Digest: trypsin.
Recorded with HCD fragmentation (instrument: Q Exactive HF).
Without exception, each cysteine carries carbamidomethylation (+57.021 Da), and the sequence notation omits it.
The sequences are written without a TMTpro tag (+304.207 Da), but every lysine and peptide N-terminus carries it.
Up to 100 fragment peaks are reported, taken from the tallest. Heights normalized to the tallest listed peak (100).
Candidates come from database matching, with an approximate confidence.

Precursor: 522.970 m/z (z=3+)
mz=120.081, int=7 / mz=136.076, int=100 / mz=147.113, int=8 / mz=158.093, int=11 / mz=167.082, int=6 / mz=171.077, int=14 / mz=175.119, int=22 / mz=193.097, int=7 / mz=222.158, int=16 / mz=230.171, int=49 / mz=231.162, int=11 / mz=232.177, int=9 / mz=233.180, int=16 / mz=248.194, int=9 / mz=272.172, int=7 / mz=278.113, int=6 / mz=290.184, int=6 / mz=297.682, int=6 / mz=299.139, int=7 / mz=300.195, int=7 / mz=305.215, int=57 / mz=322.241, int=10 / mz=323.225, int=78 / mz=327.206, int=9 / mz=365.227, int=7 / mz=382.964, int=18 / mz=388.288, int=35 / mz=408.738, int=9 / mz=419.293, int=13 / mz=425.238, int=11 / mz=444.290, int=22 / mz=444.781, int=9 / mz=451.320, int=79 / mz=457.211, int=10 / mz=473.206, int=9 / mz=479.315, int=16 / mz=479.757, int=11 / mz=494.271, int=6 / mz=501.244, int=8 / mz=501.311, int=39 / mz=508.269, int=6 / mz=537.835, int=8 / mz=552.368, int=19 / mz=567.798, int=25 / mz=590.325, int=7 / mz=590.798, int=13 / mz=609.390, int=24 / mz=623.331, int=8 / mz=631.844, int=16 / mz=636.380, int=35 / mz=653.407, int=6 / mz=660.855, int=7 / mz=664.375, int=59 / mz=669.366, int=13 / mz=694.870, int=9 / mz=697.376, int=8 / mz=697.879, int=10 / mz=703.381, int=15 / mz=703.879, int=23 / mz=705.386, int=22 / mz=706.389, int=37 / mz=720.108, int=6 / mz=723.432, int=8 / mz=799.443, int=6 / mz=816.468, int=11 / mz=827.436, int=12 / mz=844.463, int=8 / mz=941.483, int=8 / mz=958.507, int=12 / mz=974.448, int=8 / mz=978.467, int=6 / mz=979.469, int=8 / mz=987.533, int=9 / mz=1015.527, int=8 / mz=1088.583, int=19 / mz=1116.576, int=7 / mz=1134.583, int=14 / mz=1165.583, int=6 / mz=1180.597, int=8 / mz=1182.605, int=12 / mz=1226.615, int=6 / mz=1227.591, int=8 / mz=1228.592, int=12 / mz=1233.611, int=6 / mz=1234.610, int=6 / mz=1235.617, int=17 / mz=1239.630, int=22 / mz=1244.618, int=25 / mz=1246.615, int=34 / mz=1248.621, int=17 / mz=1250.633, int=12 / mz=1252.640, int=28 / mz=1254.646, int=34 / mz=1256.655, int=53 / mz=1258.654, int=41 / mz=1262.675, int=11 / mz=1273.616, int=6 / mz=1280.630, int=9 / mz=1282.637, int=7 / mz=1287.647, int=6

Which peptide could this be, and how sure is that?
1. RGYYNGTK (prob. 0.95)

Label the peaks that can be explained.
| m/z | ion |
|---|---|
| 451.320 | y1 +K |
| 552.368 | y2 +T |
| 609.390 | y3 +G |
| 723.432 | y4 +N |
| 231.162 | b1++ +R |
| 844.463 | b4 +GYY |
| 958.507 | b5 +N |
| 479.757 | b5++ |
| 1015.527 | b6 +G |
| 508.269 | b6++ |
| 1116.576 | b7 +T |
| 501.311 | b2-NH3 |
| 664.375 | b3-NH3 |
| 827.436 | b4-NH3 |
| 941.483 | b5-NH3 |
| 653.407 | a3 |
| 816.468 | a4 |
| 987.533 | a6 |
| 1088.583 | a7 |
| 136.076 | imm(Y) |
| 305.215 | tag ion |